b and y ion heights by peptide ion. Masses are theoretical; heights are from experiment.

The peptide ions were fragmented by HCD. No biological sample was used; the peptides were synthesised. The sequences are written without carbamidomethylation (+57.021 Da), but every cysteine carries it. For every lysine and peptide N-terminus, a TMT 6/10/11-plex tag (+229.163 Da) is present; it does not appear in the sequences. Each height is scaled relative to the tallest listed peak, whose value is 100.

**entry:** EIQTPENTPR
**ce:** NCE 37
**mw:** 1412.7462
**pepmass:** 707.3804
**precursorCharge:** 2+
|mz|Rel. Int.|label|
|---:|---:|---:|
|175.119|22|y1|
|272.172|30|y2|
|359.213|86|b1|
|373.219|8|y3|
|472.297|46|b2|
|487.262|40|y4|
|600.355|75|b3|
|616.305|3|y5|
|701.403|100|b4|
|713.358|55|y6|
|814.405|28|y7|
|927.498|37|b6|
|942.464|36|y8|
|1041.541|25|b7|
|1055.548|65|y9|
|1142.589|15|b8|

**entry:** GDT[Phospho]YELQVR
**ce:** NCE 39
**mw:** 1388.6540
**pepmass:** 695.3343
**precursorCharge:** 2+
|mz|Rel. Int.|label|
|---:|---:|---:|
|175.119|100|y1|
|274.187|14|y2|
|287.192|16|b1|
|402.219|55|b2|
|515.330|40|y4|
|644.373|10|y5|
|807.436|26|y6|
|875.339|11|b5|
|988.450|8|y7|

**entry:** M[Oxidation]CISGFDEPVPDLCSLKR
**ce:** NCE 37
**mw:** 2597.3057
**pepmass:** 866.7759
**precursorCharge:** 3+
|mz|Rel. Int.|label|
|---:|---:|---:|
|175.119|20|y1|
|366.750|4|y4++|
|377.206|8|b1|
|446.765|4|y5++|
|503.307|100|y6++|
|532.377|2|y2|
|537.236|9|b2|
|609.347|77|y8++|
|645.461|2|y3|
|650.320|12|b3|
|658.882|4|y9++|
|707.408|33|y10++|
|732.493|5|y4|
|737.352|8|b4|
|771.929|17|y11++|
|794.374|10|b5|
|829.443|2|y12++|
|892.524|6|y5|
|902.977|2|y13++|
|931.488|5|y14++|
|941.442|4|b6|
|975.004|7|y15++|
|1005.608|15|y6|
|1031.546|3|y16++|
|1056.469|9|b7|
|1111.561|2|y17++|
|1120.635|3|y7|
|1185.512|11|b8|
|1217.687|46|y8|
|1316.756|2|y9|
|1381.633|2|b10|
|1413.809|7|y10|
|1542.851|2|y11|